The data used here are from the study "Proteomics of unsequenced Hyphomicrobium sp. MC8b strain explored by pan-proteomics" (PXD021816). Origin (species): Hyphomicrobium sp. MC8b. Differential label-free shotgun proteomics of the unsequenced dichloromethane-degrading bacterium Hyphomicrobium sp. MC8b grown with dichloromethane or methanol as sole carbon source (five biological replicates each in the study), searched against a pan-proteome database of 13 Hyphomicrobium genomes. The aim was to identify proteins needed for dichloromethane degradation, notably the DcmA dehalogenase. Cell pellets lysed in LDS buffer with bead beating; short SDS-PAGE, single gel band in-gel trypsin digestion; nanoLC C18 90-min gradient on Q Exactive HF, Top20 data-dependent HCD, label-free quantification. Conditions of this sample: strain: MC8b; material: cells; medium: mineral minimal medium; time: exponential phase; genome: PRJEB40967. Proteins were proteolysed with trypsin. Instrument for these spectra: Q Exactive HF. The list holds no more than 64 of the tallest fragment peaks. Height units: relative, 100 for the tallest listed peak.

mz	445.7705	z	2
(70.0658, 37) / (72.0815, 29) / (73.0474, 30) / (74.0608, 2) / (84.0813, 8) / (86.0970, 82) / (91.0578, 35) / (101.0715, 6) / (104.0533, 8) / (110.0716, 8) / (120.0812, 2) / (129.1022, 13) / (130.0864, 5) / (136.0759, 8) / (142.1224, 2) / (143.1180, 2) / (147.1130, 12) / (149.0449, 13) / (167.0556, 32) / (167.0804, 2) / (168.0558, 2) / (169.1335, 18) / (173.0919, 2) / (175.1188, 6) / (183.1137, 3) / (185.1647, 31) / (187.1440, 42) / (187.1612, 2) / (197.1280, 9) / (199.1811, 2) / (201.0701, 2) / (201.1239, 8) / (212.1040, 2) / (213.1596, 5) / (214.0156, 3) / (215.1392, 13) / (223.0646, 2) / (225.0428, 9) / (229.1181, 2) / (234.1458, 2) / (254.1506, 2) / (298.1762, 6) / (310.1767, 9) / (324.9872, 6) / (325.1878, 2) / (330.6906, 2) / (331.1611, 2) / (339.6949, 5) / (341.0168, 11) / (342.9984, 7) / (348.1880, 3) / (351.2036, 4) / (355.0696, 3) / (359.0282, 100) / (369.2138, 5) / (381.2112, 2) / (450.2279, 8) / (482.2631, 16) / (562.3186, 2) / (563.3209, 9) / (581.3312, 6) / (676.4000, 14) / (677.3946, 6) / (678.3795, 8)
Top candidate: LVPVTAYK
Confidence: toss-up, 50%
Not ruled out: IVPVTAYK, toss-up, 50%
Measured neutral mass: 889.526 Da
Marked peaks, taking the likeliest candidate: 70.0658: imm P, 72.0815: imm V, 74.0608: imm T, 84.0813: imm K-17, 86.0970: imm L/I, 129.1022: y1-18, 130.0864: y1-17, 136.0759: imm Y, 147.1130: y1, 185.1647: a2, 213.1596: b2, 298.1762: PVT internal, 310.1767: y2, 330.6906: y6-18(2+), 339.6949: y6(2+), 369.2138: PVTA internal, 381.2112: y3, 482.2631: y4, 563.3209: y5-18, 581.3312: y5, 678.3795: y6